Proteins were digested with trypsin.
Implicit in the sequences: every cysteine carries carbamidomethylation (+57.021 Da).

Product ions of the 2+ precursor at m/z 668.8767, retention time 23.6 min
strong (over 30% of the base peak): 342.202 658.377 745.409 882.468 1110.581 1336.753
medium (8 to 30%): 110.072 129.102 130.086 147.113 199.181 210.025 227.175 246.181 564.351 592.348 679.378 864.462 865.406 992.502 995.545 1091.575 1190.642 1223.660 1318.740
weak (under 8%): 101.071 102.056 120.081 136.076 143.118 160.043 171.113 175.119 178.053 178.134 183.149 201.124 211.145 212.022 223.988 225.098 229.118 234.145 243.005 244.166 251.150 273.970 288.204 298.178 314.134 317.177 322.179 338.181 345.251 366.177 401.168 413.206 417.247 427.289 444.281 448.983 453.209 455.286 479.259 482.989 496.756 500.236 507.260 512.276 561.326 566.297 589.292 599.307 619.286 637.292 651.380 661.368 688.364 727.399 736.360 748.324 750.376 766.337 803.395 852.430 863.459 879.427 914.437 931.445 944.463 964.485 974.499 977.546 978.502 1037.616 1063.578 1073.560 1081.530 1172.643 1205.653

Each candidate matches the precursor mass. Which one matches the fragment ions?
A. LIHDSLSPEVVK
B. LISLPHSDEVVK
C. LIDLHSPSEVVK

Select C (LIDLHSPSEVVK).

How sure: 99%
Fragment ions: 102.056 imm(E) | 110.072 imm(H) | 129.102 y1-H2O | 130.086 y1-NH3 | 147.113 y1 | 199.181 a2 | 225.098 internal HS | 227.175 b2 | 246.181 y2 | 251.150 internal LH | 314.134 internal PSE | 338.181 internal LHS | 342.202 b3 | 345.251 y3 | 366.177 internal DLH | 401.168 internal SPSE | 413.206 internal PSEV | 427.289 a4 | 453.209 internal DLHS | 455.286 b4 | 479.259 internal IDLH | 496.756 b9(2+) | 561.326 y5 | 564.351 a5 | 592.348 b5 | 651.380 a6 | 658.377 y6 | 661.368 b6-H2O | 679.378 b6 | 727.399 y7-H2O | 745.409 y7 | 863.459 b8 | 864.462 y8-H2O | 882.468 y8 | 974.499 b9-H2O | 977.546 y9-H2O | 992.502 b9 | 995.545 y9 | 1063.578 a10 | 1073.560 b10-H2O | 1091.575 b10 | 1110.581 y10 | 1190.642 b11 | 1205.653 y11-H2O | 1223.660 y11 | 1336.753 prec
Another precursor seems to contribute: EVAEQTGEQVQDVGDELR/3 at m/z 667.98, with 175.119 y1 | 229.118 b2 | 288.204 y2 | 417.247 y3 | 589.292 y5 | 688.364 y6 | 803.395 y7 | 931.445 y8